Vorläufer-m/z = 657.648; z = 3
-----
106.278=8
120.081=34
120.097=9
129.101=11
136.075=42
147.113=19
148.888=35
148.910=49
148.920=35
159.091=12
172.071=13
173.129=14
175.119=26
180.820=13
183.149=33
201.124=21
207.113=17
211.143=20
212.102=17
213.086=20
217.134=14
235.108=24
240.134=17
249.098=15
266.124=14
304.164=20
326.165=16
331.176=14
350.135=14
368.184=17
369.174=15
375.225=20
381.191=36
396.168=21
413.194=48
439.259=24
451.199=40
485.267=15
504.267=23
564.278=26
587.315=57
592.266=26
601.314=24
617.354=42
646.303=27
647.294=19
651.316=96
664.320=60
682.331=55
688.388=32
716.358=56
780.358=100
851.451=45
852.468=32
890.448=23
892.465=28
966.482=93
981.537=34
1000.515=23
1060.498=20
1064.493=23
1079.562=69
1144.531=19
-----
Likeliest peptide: GGPFSNFTVGNLESLM[Oxidation]ER
P(correct): 0.90
Modifications: oxidation on M16 | Monoisotopic mass: 1969.9204 Da | Matched intensity: 29% | Cleavages seen: 8 of 17 | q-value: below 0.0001 | Organism: Toxoplasma gondii | Order not fixed by the main ion series: G1-P3, F4-V9, G10-L12
Fragment matches:
imm F: 120.08
y1: 175.12
b3: 212.10
y2: 304.16
y5^2: 326.17
y3: 451.20
y4: 564.28
y5-CH4SO: 587.32
y5: 651.32
y6-CH4SO: 716.36
y6: 780.36
y9-CH4SO: 1000.52
b11-H2O: 1060.50
y9: 1064.49

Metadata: Taxonomy: Toxoplasma gondii ME49. Sample details: strain: ME49; extract: in-gel tryptic digest. Digestion of the proteins employed trypsin. Data were collected on Orbitrap Eclipse.